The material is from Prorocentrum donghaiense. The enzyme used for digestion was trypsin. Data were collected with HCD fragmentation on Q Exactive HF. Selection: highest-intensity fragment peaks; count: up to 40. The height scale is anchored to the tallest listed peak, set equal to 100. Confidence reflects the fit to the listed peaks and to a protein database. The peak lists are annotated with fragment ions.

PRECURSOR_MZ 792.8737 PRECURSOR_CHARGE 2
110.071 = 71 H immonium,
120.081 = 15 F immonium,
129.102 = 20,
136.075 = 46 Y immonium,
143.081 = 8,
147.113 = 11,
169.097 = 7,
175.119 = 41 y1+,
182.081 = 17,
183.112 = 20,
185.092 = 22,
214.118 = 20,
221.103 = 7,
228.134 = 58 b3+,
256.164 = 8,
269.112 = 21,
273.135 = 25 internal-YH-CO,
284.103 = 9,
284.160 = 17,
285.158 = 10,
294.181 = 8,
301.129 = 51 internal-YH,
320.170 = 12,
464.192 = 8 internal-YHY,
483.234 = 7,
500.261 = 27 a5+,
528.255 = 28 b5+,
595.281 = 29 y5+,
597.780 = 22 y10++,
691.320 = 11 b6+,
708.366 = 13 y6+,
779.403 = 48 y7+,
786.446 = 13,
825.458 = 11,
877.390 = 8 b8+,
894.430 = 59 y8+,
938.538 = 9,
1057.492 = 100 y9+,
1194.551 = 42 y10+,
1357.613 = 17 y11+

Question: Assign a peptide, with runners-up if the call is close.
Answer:
- GAVYHYDAIGSFER 99%

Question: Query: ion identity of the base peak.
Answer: Ion y9+ is the peak at m/z 1057.492: the last 9 residues (YDAIGSFER), charge 1+.

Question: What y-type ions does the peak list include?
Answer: y1, y5, y6, y7, y8, y9, y10 and y11.